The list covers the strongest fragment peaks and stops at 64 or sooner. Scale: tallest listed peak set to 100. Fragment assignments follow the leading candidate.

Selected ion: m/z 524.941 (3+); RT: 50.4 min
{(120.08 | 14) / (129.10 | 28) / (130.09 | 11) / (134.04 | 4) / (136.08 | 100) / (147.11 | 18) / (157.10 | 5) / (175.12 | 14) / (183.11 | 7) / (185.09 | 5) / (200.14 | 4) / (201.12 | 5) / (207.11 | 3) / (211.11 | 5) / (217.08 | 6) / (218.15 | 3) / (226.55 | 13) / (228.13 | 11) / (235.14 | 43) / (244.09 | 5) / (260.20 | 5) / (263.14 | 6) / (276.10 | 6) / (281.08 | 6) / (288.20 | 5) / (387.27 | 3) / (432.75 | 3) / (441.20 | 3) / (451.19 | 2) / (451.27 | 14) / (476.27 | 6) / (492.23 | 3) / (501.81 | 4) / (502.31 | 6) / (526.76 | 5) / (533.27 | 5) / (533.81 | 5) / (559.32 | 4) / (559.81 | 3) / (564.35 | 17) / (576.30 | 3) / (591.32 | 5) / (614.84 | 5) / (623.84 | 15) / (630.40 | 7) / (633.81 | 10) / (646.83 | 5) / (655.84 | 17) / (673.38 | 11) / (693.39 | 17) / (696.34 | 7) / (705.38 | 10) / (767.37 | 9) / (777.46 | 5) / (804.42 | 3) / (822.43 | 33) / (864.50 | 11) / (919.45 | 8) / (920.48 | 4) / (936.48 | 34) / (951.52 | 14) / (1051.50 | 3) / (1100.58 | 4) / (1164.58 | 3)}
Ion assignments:
- imm(Y), 136.08
- a2, 235.14
- y1-H2O, 129.10
- y1, 147.11
- y10^2+, 655.84
- y10-CH4SO^2+, 623.84
- imm(F), 120.08
- y1-NH3, 130.09
- y11-CH4SO^2+, 673.38
- y11^2+, 705.38
- b2, 263.14
- y2, 260.20
- y8^2+, 533.81
- y9^2+, 591.32
- y10-H2O^2+, 646.83
- y9-CH4SO^2+, 559.32
- y8-CH4SO^2+, 501.81
Suggested sequence: YVEDKIRDM(ox)FLK - high
PTMs: oxidation on M9; Chemical formula: C71H113N17O21S; Calculated mass: 1571.8018 Da; Matched intensity: 46%; Bond coverage: 6 of 11; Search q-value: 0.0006; Protein's organism: Fervidobacterium changbaicum; Observed mass: 1571.801 Da

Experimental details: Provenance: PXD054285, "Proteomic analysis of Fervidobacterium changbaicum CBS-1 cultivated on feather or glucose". Origin (species): Fervidobacterium changbaicum. Experimental condition: strain: CBS-1; genome: CP026721. Protein cleavage by trypsin. MS used: Orbitrap Exploris 480.